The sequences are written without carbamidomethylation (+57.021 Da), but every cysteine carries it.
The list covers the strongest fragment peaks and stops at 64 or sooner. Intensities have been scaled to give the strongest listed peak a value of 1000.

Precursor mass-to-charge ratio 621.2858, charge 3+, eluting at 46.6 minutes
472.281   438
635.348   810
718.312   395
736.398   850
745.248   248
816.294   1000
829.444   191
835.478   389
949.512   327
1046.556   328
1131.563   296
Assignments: y4 = 472.28, y5 +Y = 635.35, y6 +T = 736.40, y7 +V = 835.48, y8 +N = 949.51, y9 +P = 1046.56, b6 = 745.25, b7 +A = 816.29, b7-H3PO4 = 718.31
What it could be:
1) HDS[Phospho]PDLAPNVTYSLPR (0.90)
Molecular formula: C78H121N22O29P; Precursor error: -2.8 ppm; Cleavages seen: 7 of 15; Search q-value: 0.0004; Source protein: BUD13 homolog (BUD13, Q9BRD0); Position in protein: 269-284

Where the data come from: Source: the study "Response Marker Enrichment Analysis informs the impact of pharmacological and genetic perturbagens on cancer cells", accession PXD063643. The sample under study is from Homo sapiens. Experimental condition: strain: HL-60; material: acute myeloid leukaemia cell line cells; health: acute myeloid leukaemia; treatment: cytarabine; dose: 2 µM; time: 2 h; extract: phosphopeptide enrichment (TiO2). Enzymatic digestion was performed using trypsin. The mass spectrometer used for acquisition was Q Exactive.